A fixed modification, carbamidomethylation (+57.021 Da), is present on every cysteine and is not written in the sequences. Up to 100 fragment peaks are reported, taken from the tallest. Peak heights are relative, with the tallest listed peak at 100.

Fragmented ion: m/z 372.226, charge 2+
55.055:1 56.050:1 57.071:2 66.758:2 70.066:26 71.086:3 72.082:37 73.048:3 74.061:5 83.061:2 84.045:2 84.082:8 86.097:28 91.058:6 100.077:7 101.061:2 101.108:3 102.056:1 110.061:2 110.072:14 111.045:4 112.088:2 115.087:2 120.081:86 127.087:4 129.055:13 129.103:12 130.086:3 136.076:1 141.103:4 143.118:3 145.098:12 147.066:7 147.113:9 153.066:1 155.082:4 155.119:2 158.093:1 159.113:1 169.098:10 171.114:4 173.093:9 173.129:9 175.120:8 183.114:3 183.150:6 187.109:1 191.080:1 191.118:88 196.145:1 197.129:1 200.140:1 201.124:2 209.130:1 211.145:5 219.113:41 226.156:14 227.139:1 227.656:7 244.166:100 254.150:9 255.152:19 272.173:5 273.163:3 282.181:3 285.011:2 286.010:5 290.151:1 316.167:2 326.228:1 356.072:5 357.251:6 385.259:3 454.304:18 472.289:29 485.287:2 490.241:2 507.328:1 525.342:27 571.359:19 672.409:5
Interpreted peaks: y1+ +K 147.11 | y2+ +P 244.17 | y3+ +L 357.25 | y4+ +P 454.30 | y4++ 227.66 | y5+ +A 525.34 | y6+ +F 672.41 | b2+ +AF 219.11 | b3+ +A 290.15 | y1-H2O+ 129.10 | y1-NH3+ 130.09 | y2-H2O+ 226.16 | y2-NH3+ 227.14 | a2+ 191.12 | int. AP-CO 141.10 | int. AP 169.10 | int. PL-CO 183.15 | int. PL 211.15 | int. APL 282.18 | int. FAP 316.17 | imm P 70.07 | imm K-NH3 84.08 | imm L/I 86.10 | imm K 101.11 | imm F 120.08
Suggested sequence: AFAPLPK
Assignment confidence: 0.99
Elemental formula: C37H58N8O8; Calculated mass: 742.4378 Da; Cleavages seen: 6 of 6; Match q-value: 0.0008; From protein: Oligopeptide-binding protein OppA (oppA2, A0ABY3YZP0); Stretches of unproven order: none

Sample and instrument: The sample is from Streptomyces rimosus subsp. rimosus. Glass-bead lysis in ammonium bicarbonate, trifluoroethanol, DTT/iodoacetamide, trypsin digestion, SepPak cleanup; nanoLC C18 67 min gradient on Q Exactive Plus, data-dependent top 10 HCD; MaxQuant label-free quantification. Sample details: material: cells. Digest: trypsin. Peaks come from MaxQuant's processed lists, in which most multiply charged fragments are given as 1+.